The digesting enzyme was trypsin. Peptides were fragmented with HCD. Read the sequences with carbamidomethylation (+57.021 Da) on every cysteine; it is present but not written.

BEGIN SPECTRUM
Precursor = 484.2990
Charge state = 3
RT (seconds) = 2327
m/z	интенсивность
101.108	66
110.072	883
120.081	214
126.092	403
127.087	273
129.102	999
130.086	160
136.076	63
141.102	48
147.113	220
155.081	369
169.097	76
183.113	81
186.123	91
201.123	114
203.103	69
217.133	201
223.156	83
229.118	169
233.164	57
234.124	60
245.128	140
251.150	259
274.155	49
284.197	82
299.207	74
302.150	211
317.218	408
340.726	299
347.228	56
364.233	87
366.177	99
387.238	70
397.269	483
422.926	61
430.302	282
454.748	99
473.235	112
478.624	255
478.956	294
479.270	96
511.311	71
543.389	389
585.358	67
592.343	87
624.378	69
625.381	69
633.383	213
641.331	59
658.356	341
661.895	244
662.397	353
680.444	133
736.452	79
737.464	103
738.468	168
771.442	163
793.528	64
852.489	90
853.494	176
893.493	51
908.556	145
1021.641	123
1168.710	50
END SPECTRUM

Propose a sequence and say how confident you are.
KGPFIDLHLLK[+42.0106]K
Chance of being right: 90%

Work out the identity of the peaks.
147.113: y1 +K, 317.218: y2 +K[+42.0106], 430.302: y3 +L, 543.389: y4 +L, 680.444: y5 +H, 340.726: y5^2, 793.528: y6 +L, 397.269: y6^2, 908.556: y7 +D, 1021.641: y8 +I, 1168.710: y9 +F, 633.383: y10^2 +P, 661.895: y11^2 +G, 186.123: b2 +KG, 658.356: b6, 771.442: b7 +L, 454.748: b8^2 +H, 129.102: y1-18, 130.086: y1-17, 299.207: y2-18, 624.378: y10-18^2, 169.097: b2-17, 641.331: b6-17, 101.108: a1, 478.624: prec-17^3, 127.087: internal GP-28, 155.081: internal GP, 201.123: internal ID-28, 217.133: internal PF-28, 223.156: internal LH-28, 229.118: internal ID, 245.128: internal PF, 251.150: internal LH, 284.197: internal LK[+42.0106], 302.150: internal GPF, 364.233: internal LHL, 366.177: internal DLH, 110.072: immonium H, 120.081: immonium F, 126.092: immonium K(ac)-17, 478.956: prec-17^3 M+1, 662.397: y11^2 M+1

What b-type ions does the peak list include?
b2, b6, b7 and b8.